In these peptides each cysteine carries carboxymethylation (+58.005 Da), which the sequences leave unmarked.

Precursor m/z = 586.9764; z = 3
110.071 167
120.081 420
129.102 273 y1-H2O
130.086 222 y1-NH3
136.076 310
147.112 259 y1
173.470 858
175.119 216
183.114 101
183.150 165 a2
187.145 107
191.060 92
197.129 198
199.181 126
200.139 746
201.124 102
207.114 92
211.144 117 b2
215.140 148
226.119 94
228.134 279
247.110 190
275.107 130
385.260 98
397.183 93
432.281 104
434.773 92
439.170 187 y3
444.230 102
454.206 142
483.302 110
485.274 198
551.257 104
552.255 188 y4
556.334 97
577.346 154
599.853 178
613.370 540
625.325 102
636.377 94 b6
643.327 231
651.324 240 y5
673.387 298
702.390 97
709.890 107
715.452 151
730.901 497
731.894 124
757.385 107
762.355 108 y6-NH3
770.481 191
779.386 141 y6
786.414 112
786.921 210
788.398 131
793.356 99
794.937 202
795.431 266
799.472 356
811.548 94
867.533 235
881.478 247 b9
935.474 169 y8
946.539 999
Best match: IPTPLNTSGVQVICMK [0.99]
Mods: only the fixed ones; Chemical formula: C76H131N19O24S2; Precursor mass error: +1.0 ppm; Explained intensity: 18%; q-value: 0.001

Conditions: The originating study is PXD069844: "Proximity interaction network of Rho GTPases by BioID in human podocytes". Sample organism: Homo sapiens. Sample details: material: immortalized podocytes, streptavidin pulldown; treatment: BioID bait Rac1; genotype: nucleotide-free mutant. Proteins were proteolysed with trypsin. The spectra were recorded on Orbitrap Fusion.